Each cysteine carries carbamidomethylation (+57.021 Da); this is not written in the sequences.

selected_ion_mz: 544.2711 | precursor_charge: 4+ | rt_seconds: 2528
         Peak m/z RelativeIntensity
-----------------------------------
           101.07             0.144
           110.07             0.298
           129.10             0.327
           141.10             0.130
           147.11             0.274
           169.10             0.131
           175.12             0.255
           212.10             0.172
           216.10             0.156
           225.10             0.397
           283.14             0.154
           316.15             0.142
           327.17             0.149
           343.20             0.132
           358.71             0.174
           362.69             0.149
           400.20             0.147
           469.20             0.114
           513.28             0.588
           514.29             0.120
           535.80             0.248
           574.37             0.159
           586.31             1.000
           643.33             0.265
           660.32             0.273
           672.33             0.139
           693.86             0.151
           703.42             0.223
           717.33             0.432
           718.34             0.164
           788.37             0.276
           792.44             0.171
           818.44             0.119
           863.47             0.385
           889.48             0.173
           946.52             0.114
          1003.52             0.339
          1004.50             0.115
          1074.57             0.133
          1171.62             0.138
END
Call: NREIM[+15.9949]GATNPANADEGTIRK (0.99)
Formula: C87H148N30O33S | Error: +0.3 ppm | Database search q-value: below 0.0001 | Observed mass: 2173.055 Da
Assignments:
129.10 y1-18
141.10 int(PA-28)
147.11 y1
169.10 int(PA)
212.10 int(NP)
216.10 int(TN)
283.14 int(NPA)
343.20 y6-18^2
400.20 b3
469.20 int(PANAD)
513.28 b4
574.37 y5
586.31 y11^2
643.33 y12^2
660.32 b5
693.86 y13^2
703.42 y6
717.33 b6
788.37 b7
818.44 y7
889.48 y8
1003.52 y9
1074.57 y10
1171.62 y11

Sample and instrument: Digestion of the proteins employed trypsin. Acquisition: HCD on Orbitrap Exploris 480.